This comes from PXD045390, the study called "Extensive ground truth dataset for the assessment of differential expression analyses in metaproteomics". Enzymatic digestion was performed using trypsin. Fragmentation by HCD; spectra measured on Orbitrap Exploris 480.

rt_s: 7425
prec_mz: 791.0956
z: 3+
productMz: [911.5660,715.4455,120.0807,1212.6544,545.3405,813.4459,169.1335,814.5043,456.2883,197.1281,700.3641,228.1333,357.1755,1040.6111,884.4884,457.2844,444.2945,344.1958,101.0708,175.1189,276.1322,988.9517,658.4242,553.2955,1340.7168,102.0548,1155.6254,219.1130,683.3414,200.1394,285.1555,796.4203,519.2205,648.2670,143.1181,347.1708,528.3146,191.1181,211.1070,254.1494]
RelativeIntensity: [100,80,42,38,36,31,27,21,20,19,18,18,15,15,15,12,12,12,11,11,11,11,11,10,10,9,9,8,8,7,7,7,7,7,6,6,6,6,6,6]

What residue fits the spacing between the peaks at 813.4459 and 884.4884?
Between the peaks lies a gap of 71.0425, matching alanine (A), for which the residue mass is 71.0371.

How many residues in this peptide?
22 amino acid residues.

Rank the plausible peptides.
LNEPVFIAFQGDEPVGITGLVR (99%)

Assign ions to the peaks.
911.5660 y9; 715.4455 y7; 120.0807 Imm-F; 1212.6544 y12; 545.3405 y5; 813.4459 b7; 169.1335 PV-CO internal; 814.5043 y8; 456.2883 y9++; 197.1281 PV internal; 700.3641 b6; 228.1333 b2; 357.1755 b3; 1040.6111 y10; 884.4884 b8; 444.2945 y4; 344.1958 PVF internal; 101.0708 Imm-Q; 175.1189 y1; 276.1322 FQ internal; 658.4242 y6; 553.2955 b5; 1340.7168 y13; 102.0548 Imm-E; 1155.6254 y11; 219.1130 AF internal; 683.3414 b6-NH3; 200.1394 a2; 796.4203 b7-NH3; 347.1708 AFQ internal; 528.3146 y5-NH3; 191.1181 AF-CO internal; 211.1070 b2-NH3; 254.1494 PVG internal

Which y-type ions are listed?
y1, y4, y5, y6, y7, y8, y9, y10, y11, y12 and y13.

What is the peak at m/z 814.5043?
At m/z 814.5043: y8, corresponding to the last 8 residues (VGITGLVR), charge 1+.

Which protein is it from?
Acetyltransferase (RL3004, Q1MEY2, Rhizobium johnstonii), residues 53 to 74 (not unique: other genes encoding it, 5).

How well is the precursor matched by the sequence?
From the calculated m/z, 791.0934, an error of +2.8 ppm follows.